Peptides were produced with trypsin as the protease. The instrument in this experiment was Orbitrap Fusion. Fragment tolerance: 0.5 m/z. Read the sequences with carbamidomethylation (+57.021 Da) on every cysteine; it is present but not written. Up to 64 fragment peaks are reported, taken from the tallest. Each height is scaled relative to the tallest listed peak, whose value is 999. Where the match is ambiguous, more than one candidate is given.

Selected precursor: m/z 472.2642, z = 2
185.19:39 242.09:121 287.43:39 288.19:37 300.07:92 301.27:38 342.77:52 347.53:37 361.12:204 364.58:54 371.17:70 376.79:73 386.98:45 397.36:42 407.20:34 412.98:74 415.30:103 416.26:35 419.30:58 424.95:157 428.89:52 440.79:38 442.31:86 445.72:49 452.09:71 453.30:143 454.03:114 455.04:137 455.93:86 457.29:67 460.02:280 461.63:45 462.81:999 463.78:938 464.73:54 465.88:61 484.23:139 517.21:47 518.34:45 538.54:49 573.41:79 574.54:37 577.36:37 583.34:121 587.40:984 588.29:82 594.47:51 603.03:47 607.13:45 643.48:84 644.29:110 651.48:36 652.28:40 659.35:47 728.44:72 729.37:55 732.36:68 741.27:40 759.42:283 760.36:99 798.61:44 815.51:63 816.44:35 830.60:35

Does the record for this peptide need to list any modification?
No modification to report.

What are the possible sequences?
* LADALVGER (99%)

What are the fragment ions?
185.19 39 b2
242.09 121 ?
287.43 39 ?
288.19 37 ?
300.07 92 b3
301.27 38 ?
342.77 52 ?
347.53 37 ?
361.12 204 y3
364.58 54 ?
371.17 70 b4
376.79 73 ?
386.98 45 ?
397.36 42 ?
407.20 34 ?
412.98 74 ?
415.30 103 ?
416.26 35 ?
419.30 58 ?
424.95 157 ?
428.89 52 ?
440.79 38 ?
442.31 86 ?
445.72 49 ?
452.09 71 ?
453.30 143 ?
454.03 114 ?
455.04 137 ?
455.93 86 ?
457.29 67 ?
460.02 280 ?
461.63 45 ?
462.81 999 precursor-H2O++
463.78 938 ?
464.73 54 ?
465.88 61 ?
484.23 139 b5
517.21 47 ?
518.34 45 ?
538.54 49 ?
573.41 79 ?
574.54 37 ?
577.36 37 ?
583.34 121 b6
587.40 984 ?
588.29 82 ?
594.47 51 ?
603.03 47 ?
607.13 45 ?
643.48 84 ?
644.29 110 y6
651.48 36 ?
652.28 40 ?
659.35 47 ?
728.44 72 ?
729.37 55 ?
732.36 68 ?
741.27 40 ?
759.42 283 y7
760.36 99 y7 13C
798.61 44 ?
815.51 63 ?
816.44 35 ?
830.60 35 ?

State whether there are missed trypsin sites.
Zero.

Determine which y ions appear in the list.
y3, y6 and y7.